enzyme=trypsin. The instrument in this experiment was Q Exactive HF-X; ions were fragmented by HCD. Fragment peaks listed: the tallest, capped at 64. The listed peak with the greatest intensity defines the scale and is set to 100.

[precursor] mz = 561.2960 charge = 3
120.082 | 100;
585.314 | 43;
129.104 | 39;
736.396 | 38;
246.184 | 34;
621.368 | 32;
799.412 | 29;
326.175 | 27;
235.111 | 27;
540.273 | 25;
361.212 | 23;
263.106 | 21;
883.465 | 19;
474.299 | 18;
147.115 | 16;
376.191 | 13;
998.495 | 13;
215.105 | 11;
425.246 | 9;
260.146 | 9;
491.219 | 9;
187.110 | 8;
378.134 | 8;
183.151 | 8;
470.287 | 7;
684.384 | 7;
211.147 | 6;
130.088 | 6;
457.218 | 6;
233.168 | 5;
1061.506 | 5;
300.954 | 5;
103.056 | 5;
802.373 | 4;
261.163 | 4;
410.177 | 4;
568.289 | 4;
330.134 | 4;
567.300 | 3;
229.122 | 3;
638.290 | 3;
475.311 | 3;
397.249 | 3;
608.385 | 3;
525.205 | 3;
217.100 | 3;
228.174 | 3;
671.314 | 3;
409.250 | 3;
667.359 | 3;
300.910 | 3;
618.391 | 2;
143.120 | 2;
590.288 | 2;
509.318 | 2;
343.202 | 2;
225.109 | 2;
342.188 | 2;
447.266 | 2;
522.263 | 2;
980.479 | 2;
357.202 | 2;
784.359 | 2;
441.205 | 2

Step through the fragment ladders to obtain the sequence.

The precursor ion at m/z 561.2960 carries charge 3+, so its neutral mass is 1680.866 Da.

y ladder, read from the C-terminal end, beginning with water plus a proton (19.018):
y1 147.115: +128.097 = K
y2 246.184: +99.069 = V
y3 361.212: +115.028 = D
y4 474.299: +113.087 = L/I
y5 621.368: +147.069 = F
y6 736.396: +115.028 = D
y7 883.465: +147.069 = F
y8 998.495: +115.030 = D
Between the last y ion and the whole peptide (MH+): 683.38 = an unresolved gap

b-ion ladder, read starting at the N-terminus, from a single proton (1.007):
b2 260.146: +259.139 = perhaps K + M (order unknown)
b3 357.202: +97.056 = P
b4 470.287: +113.085 = L/I
b5 585.314: +115.027 = D
b6 684.384: +99.070 = V
b7 799.412: +115.028 = D
b9 1061.506: +262.094 = perhaps D + F, or M + M (order unknown)

Combined: (259.139 Da)PLDVDFDFLDVK. These steps give only the mass of each gap. Read L as L or I.

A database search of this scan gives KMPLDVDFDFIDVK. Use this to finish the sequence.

KM weighs 259.135, for the gap of 259.139.
The whole peptide comes to 1680.843 Da, against 1680.866 measured.

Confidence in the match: 99%
Peaks accounted for:
120.082: imm F
129.104: y1-H2O
130.088: y1-NH3
147.115: y1
183.151: internal-PL-CO
187.110: internal-DV-CO
211.147: internal-PL
215.105: internal-DV
228.174: y2-H2O
229.122: internal-LD
233.168: internal-FI-CO
235.111: internal-DF-CO
246.184: y2
260.146: b2
261.163: internal-FI
263.106: internal-DF
326.175: internal-PLD
330.134: internal-DVD
342.188: internal-MPL
343.202: y3-H2O
357.202: b3
361.212: y3
376.191: internal-DFI
378.134: internal-DFD
410.177: internal-FDF
425.246: internal-PLDV
457.218: internal-MPLD
470.287: b4
474.299: y4
491.219: internal-DFID
525.205: internal-DFDF
540.273: internal-PLDVD
567.300: b5-H2O
568.289: b5-NH3
585.314: b5
621.368: y5
667.359: b6-NH3
684.384: b6
736.396: y6
799.412: b7
883.465: y7
980.479: y8-H2O
998.495: y8
1061.506: b9